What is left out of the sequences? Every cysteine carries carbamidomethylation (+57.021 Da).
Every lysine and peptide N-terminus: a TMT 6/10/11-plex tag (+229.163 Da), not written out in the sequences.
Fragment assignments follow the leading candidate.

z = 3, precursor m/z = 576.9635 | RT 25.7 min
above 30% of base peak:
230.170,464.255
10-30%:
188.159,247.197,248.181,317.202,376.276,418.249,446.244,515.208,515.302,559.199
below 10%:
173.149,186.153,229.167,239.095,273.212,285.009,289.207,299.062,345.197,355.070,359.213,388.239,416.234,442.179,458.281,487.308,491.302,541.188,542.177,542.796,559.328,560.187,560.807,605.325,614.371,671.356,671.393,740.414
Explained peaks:
ion	m/z
cleaved tag	230.170
a1	317.202
b1	345.197
y1	376.276
a2	388.239
b2	416.234
a3	487.308
y2	491.302
b3	515.302
b4	614.371
b5	671.393
ID: DAVVGRPS[Phospho]M[Oxidation]DK
How sure: 0.99
PTMs: phosphorylation on S8 and oxidation on M9 | Chemical formula: C64[13C]8H124N17[15N]2O25PS | Calculated mass: 1727.8683 Da | Precursor error: +0.2 ppm | Cleavages seen: 7 of 10 | From protein: Atlastin-3 (ATL3, Q6DD88) | Residues: 528-538 | Organism: Homo sapiens | Neutral mass: 1727.869 Da

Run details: The sample was prepared from Homo sapiens. Recorded for this sample: strain: SGBS; material: preadipocyte cells; extract: TiO2-enriched phosphopeptides; multiplexed conditions: control and GPR146 knockdown, 3 replicates each. The digesting enzyme was trypsin. Spectra were recorded on Orbitrap Fusion Lumos using HCD fragmentation.